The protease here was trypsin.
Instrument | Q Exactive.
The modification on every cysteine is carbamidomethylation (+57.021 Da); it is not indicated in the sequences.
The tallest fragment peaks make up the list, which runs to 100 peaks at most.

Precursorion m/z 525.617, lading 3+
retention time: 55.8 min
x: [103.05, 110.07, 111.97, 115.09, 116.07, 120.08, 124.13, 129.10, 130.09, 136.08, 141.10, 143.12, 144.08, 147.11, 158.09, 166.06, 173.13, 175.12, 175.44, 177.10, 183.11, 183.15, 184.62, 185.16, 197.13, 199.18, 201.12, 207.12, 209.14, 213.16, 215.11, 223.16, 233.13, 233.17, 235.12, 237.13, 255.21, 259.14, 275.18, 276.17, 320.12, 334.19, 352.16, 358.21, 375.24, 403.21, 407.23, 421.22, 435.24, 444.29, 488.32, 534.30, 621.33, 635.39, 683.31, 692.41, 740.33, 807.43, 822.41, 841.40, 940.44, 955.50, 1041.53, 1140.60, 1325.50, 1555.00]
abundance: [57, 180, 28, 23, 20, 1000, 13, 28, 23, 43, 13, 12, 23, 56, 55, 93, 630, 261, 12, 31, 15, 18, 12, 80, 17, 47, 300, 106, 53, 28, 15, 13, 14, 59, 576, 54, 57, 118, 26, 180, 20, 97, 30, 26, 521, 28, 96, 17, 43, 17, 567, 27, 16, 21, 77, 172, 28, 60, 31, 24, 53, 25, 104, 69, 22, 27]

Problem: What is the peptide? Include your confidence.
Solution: SLPHVSFDGFLVTR
Probability: 99%

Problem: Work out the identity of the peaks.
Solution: {"y1 +R": 175.12, "y2 +T": 276.17, "y3 +V": 375.24, "y4 +L": 488.32, "y5 +F": 635.39, "y6 +G": 692.41, "y7 +D": 807.43, "y9 +SF": 1041.53, "y10 +V": 1140.60, "b2 +SL": 201.12, "b4 +PH": 435.24, "b5 +V": 534.30, "b6 +S": 621.33, "b9 +FDG": 940.44, "y1-NH3": 158.09, "y2-NH3": 259.14, "y3-NH3": 358.21, "b2-H2O": 183.11, "a2": 173.13, "LV-CO internal": 185.16, "PH-CO internal": 207.12, "HV-CO internal": 209.14, "LV internal": 213.16, "PH internal": 235.12, "HV internal": 237.13, "FDG internal": 320.12, "PHV internal": 334.19, "PHVS internal": 421.22, "PHVSFD internal": 683.31, "imm(H)": 110.07, "imm(F)": 120.08}

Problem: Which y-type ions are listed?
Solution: y1, y2, y3, y4, y5, y6, y7, y9 and y10.

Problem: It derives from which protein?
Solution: Flagellar filament outer layer protein (flaA, S6A3W7, Treponema pedis), residues 250 to 263.

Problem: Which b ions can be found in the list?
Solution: b2, b4, b5, b6 and b9.

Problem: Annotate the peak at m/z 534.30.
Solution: For m/z 534.30, the assignment is b5: the first 5 residues (SLPHV), charge 1+.